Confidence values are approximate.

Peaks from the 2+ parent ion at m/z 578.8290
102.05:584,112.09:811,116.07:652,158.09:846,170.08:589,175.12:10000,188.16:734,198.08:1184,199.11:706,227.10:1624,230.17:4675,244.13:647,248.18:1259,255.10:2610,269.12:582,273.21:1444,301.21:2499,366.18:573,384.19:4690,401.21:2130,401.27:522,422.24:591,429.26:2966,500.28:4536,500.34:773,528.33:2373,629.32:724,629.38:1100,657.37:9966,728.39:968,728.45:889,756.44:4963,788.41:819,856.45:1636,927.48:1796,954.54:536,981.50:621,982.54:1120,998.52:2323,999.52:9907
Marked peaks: 175.12 y1; 401.21 y3; 500.28 y4; 629.32 y5; 728.39 y6; 856.45 y7; 301.21 b1; 429.26 b2; 528.33 b3; 657.37 b4; 756.44 b5; 982.54 b7; 158.09 y1-NH3; 384.19 y3-NH3; 273.21 a1; 401.27 a2; 500.34 a3; 629.38 a4; 728.45 a5; 954.54 a7; 199.11 int. PE-CO; 227.10 int. PE; 102.05 imm. E; 112.09 imm. R-NH3; 230.17 tag ion
First choice: (tmt)-AQVEVPER (0.99)
Mods: a TMT 6/10/11-plex tag on the N-terminus | Formula: C47[13C]4H86N13[15N]O16 | Precursor error: -1.4 ppm | Taxon: Nematostella vectensis

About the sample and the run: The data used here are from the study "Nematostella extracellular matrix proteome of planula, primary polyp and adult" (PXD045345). The sample was prepared from Nematostella vectensis. Conditions of this sample: material: decellularized mesoglea (extracellular matrix). The protease here was trypsin. Mass spectrometer: Q Exactive.